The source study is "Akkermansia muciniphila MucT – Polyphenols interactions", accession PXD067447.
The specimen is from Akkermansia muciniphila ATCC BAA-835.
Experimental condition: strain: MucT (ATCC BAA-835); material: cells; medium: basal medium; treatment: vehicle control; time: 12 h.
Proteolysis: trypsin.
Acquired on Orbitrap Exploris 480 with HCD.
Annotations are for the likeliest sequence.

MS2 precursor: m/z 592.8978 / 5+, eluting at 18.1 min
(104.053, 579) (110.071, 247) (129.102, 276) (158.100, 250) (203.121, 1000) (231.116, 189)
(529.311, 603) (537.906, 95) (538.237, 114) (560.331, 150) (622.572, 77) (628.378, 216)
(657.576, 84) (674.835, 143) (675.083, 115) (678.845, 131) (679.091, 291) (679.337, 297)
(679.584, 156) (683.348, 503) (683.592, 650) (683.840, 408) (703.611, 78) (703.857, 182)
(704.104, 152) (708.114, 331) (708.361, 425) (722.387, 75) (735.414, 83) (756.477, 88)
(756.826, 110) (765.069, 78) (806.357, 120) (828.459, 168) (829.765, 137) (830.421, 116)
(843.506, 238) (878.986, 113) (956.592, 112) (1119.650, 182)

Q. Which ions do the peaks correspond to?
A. 203.121: a(2), 529.311: y(4), 104.053: imm M, 129.102: y(1)-18, 110.071: imm H, 843.506: y(7), 628.378: y(5), 231.116: b(2), 1119.650: y(9), 828.459: y(13)^2, 560.331: y(9)^2, 829.765: y(21)^3, 878.986: y(14)^2, 956.592: y(8), 756.477: y(6), 735.414: y(12)^2, 765.069: y(19)^3

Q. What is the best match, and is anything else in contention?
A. MVNEGHEVGNHTWNHVYLSKVPREK
Confidence: 99%
Runners-up: none in contention

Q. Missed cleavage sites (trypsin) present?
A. The sequence shows 2: after K20 and R23.